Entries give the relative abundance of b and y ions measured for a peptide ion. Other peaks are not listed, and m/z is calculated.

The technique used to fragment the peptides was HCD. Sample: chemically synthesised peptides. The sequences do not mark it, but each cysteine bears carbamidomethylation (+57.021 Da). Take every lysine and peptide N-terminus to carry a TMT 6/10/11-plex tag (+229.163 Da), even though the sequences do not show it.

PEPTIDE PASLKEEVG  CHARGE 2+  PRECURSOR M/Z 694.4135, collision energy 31
398.260 : 15 (b2)
478.321 : 17 (b5++)
485.292 : 8 (b3)
542.842 : 28 (b6++)
598.376 : 6 (b4)
607.363 : 100 (b7++)
656.897 : 76 (b8++)
790.451 : 6 (y5)
903.535 : 3 (y6)
990.567 : 8 (y7)
1061.604 : 3 (y8)

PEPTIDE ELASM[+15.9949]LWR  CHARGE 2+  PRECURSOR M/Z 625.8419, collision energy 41
175.119 : 100 (y1)
359.213 : 50 (b1)
361.198 : 12 (y2)
472.297 : 29 (b2)
474.282 : 11 (y3)
543.334 : 33 (b3)
630.366 : 54 (b4)
777.401 : 10 (b5)
890.485 : 4 (b6)

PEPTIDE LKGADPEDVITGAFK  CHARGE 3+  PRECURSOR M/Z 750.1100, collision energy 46
343.254 : 9 (b1)
350.760 : 4 (b2++)
376.276 : 23 (y1)
379.270 : 5 (b3++)
414.789 : 7 (b4++)
472.302 : 100 (b5++)
520.829 : 2 (b6++)
523.344 : 16 (y2)
585.350 : 6 (b7++)
594.381 : 6 (y3)
642.864 : 37 (b8++)
651.403 : 14 (y4)
692.398 : 2 (b9++)
700.512 : 3 (b2)
752.450 : 14 (y5)
757.534 : 2 (b3)
828.571 : 2 (b4)
865.534 : 3 (y6)
943.598 : 11 (b5)
1284.720 : 3 (b8)

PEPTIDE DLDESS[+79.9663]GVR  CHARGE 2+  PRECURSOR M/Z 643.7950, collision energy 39
175.119 : 100 (y1)
331.209 : 20 (y3)
345.197 : 38 (b1)
458.281 : 7 (b2)
573.308 : 80 (b3)
702.351 : 38 (b4)

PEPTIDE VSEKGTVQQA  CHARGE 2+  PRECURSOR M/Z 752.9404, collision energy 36
218.114 : 7 (y2)
329.239 : 29 (b1)
346.172 : 4 (y3)
416.271 : 7 (b2)
480.300 : 7 (b5++)
530.824 : 50 (b6++)
545.313 : 14 (b3)
580.358 : 51 (b7++)
644.387 : 100 (b8++)
708.417 : 54 (b9++)
902.571 : 5 (b4)
960.568 : 9 (y7)
1060.640 : 10 (b6)
1089.610 : 3 (y8)
1159.709 : 9 (b7)
1176.642 : 17 (y9)
1287.767 : 4 (b8)

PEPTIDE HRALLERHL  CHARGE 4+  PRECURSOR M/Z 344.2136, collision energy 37
132.102 : 36 (y1)
175.115 : 12 (b2+++)
184.118 : 11 (b1++)
262.169 : 100 (b2++)
269.161 : 29 (y2)
297.687 : 51 (b3++)
354.229 : 58 (b4++)
367.229 : 28 (b1)
369.231 : 21 (b7+++)
410.771 : 37 (b5++)
425.262 : 16 (y3)
426.259 : 6 (y7++)
475.293 : 43 (b6++)
523.330 : 12 (b2)
553.343 : 13 (b7++)
554.305 : 33 (y4)
667.389 : 19 (y5)
707.451 : 7 (b4)
820.535 : 7 (b5)
949.578 : 11 (b6)